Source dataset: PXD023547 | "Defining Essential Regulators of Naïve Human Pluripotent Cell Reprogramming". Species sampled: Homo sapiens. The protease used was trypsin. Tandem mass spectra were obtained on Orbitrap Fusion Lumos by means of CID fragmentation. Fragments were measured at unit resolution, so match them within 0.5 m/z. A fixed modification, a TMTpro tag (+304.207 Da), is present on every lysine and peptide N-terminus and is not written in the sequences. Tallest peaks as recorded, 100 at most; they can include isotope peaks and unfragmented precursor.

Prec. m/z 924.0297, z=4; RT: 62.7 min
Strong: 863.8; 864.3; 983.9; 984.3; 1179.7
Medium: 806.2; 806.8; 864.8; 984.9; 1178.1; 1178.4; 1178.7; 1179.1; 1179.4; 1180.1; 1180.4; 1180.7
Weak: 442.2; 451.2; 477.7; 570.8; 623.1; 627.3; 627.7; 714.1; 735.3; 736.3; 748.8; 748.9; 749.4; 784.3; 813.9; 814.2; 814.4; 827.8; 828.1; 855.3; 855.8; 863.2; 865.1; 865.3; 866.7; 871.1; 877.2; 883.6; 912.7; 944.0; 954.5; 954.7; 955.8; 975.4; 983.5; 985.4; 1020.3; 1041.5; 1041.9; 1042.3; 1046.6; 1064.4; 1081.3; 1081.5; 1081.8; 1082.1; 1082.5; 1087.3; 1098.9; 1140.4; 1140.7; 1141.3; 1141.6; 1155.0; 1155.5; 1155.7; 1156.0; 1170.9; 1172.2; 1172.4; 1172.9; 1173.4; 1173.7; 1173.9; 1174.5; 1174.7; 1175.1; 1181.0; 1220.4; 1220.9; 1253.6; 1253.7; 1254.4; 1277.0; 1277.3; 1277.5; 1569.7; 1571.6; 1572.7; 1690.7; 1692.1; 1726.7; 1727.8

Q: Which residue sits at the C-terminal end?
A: Lysine, K.

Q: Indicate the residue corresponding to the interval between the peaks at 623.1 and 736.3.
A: With a residue mass of 113.1, leucine or isoleucine (L/I) matches the gap of 113.2.

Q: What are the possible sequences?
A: NGFIQSLKDDPSQSTNVLGEAKK
Estimated confidence: 0.99

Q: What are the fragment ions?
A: y1 451.2, y5^2 570.8, b3 623.1, b4 736.3, b9^2 806.8, b10^2 863.8, b5 864.3, y3 954.5, y13^2 983.9, y14^2 1041.9, b7 1064.4, b22^3 1081.8, y5 1140.4, y6 1253.6, b10 1726.7, b10 M+1 1727.8

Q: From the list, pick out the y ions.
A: y1, y3, y5, y6, y13 and y14.

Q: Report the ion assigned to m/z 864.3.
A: m/z 864.3 is identified as b5, representing the first 5 residues (NGFIQ), charge 1+.

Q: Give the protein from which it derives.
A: Immunoglobulin G-binding protein A (spa, P38507, Staphylococcus aureus), residues 123 to 145.

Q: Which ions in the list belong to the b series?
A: b3, b4, b5, b7, b9, b10 and b22.